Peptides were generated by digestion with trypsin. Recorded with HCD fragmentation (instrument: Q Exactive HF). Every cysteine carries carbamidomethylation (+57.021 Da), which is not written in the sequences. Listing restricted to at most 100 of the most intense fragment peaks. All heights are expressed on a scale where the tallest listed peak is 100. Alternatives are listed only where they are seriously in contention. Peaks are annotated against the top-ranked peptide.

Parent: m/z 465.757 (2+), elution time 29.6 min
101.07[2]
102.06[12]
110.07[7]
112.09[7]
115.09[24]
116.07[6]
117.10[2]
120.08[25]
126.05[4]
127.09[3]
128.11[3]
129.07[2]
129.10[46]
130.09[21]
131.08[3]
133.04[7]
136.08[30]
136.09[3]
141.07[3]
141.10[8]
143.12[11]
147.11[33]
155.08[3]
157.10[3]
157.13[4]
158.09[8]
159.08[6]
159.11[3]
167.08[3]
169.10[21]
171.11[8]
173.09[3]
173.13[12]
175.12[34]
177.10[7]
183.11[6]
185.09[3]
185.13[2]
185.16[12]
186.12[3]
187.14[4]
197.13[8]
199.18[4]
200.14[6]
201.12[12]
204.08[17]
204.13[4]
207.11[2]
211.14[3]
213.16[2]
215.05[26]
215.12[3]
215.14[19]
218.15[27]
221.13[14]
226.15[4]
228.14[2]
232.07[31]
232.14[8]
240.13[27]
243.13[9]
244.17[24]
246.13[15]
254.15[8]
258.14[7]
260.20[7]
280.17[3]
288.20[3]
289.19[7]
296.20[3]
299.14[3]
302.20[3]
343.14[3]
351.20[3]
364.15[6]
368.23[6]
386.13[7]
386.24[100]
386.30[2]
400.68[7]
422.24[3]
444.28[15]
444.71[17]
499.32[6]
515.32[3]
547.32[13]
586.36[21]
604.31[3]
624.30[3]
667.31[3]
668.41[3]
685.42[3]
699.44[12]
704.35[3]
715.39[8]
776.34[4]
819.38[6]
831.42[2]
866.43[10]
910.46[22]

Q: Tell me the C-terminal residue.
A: Lysine [K].

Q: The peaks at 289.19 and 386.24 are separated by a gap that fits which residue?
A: The residue matching the gap of 97.05 is proline (P), residue mass 97.05.

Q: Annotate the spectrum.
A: {"147.11": "y1", "218.15": "y2", "289.19": "y3", "386.24": "y4", "499.32": "y5", "586.36": "y6", "699.44": "y7", "232.07": "b2", "129.10": "y1-H2O", "130.09": "y1-NH3", "200.14": "y2-H2O", "201.12": "y2-NH3", "368.23": "y4-H2O", "204.08": "a2", "240.13": "int(PAA)", "133.04": "immonium C(cam)"}

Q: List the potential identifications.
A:
  ACLSIPAAK - confident

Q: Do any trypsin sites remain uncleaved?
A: None.

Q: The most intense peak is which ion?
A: The peak at m/z 386.24 is the ion y4, which here means the last 4 residues (PAAK), charge 1+.